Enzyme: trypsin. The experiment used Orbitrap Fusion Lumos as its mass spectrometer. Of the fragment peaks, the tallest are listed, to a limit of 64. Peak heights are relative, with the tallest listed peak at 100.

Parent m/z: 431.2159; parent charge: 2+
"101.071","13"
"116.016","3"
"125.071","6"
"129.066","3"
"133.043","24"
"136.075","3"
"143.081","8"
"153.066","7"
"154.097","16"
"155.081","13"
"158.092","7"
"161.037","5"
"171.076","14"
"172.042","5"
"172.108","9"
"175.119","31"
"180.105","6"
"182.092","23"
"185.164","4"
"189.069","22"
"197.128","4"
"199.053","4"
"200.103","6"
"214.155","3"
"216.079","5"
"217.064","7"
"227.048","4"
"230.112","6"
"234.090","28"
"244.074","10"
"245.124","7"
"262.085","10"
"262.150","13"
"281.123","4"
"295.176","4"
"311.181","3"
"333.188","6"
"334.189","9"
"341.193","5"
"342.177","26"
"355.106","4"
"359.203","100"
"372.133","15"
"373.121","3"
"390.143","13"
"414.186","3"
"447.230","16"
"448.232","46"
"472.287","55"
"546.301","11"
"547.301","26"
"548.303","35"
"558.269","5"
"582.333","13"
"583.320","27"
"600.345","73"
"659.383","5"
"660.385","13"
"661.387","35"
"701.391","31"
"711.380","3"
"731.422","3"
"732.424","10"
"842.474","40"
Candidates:
1. C(+57.02)TQLPSR | 99%
Modified residues: carbamidomethylation on C1
Monoisotopic mass: 860.4174 Da
Mass error: -0.2 ppm
Bond coverage: 6 of 6
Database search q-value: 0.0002
Measured neutral mass: 860.417 Da
Stretches of unproven order: none
Peak assignments:
101.07,imm Q
133.04,a1
158.09,y1-NH3
175.12,y1
230.11,internal TQ
234.09,a2
244.07,b2-H2O
245.12,y2-NH3
262.09,b2
262.15,y2
341.19,y3-H2O
342.18,y3-NH3
359.20,y3
372.13,b3-H2O
373.12,b3-NH3
390.14,b3
472.29,y4
582.33,y5-H2O
583.32,y5-NH3
600.35,y5
701.39,y6
Probable co-eluting peptide: QAIVNASR/2 at m/z 429.74, with b2 200.10, y3 333.19, y4 447.23, y5 546.30, y6 659.38